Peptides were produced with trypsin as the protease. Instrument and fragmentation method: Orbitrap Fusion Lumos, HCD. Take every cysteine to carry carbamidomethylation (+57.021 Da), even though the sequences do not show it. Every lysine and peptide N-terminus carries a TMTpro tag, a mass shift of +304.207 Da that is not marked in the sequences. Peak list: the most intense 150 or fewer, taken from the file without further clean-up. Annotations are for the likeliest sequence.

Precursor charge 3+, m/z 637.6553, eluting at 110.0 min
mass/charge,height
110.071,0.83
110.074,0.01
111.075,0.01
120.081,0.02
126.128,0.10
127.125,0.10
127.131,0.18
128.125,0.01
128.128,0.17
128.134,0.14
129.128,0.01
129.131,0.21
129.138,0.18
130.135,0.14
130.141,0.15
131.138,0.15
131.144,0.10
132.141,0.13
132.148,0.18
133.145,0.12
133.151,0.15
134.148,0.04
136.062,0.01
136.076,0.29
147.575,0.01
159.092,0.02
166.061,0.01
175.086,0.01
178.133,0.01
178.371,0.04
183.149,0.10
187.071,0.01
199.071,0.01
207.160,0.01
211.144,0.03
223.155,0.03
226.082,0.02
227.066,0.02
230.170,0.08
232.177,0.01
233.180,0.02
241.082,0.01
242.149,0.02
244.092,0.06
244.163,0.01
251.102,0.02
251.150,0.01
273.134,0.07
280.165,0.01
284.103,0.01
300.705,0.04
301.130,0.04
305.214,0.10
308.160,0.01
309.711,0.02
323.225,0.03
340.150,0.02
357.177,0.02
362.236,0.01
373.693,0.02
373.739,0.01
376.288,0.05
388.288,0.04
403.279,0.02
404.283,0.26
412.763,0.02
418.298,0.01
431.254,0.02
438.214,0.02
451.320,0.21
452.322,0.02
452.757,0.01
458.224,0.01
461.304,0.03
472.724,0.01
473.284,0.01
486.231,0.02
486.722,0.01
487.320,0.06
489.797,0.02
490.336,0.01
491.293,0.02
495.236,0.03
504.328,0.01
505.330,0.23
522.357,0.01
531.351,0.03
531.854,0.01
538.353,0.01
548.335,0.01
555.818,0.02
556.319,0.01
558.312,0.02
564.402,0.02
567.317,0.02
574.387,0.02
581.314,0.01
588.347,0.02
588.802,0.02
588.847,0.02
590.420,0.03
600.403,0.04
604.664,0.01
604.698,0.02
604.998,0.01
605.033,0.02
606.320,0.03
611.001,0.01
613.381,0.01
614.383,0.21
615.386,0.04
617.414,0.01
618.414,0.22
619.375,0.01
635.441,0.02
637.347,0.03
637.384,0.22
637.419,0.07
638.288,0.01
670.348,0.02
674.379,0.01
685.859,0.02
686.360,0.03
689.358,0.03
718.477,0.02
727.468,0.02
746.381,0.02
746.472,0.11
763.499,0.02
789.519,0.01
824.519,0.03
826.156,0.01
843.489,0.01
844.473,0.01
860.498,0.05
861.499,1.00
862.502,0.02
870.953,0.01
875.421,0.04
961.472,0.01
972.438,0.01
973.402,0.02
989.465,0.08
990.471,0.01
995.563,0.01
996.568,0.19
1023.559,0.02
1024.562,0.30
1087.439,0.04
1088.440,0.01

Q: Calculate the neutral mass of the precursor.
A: 1909.944 Da, calculated as (m/z − 1.00728) × 3.

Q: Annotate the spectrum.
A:
451.32,y(1)
614.38,y(2)
727.47,y(3)
824.52,y(4)
412.76,y(4)^2
491.29,b(1)
606.32,b(2)
973.40,b(5)
1087.44,b(6)
689.36,b(3)-H3PO4
746.38,b(4)-H3PO4
875.42,b(5)-H3PO4
989.47,b(6)-H3PO4
136.08,imm Y
159.09,imm W
305.21,intact tag
126.13,reporter
127.13,reporter
127.13,reporter
128.13,reporter
128.13,reporter
128.13,reporter
129.13,reporter
129.13,reporter
129.14,reporter
130.14,reporter
130.14,reporter
131.14,reporter
131.14,reporter
132.14,reporter
132.15,reporter
133.15,reporter
133.15,reporter
134.15,reporter
452.32,y(1) 13C
615.39,y(2) 13C
990.47,b(6)-H3PO4 13C
1088.44,b(6) 13C

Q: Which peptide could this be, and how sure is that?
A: WDT(ph)GENPIYK
Est. probability: 0.99

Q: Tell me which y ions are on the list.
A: y1, y2, y3 and y4.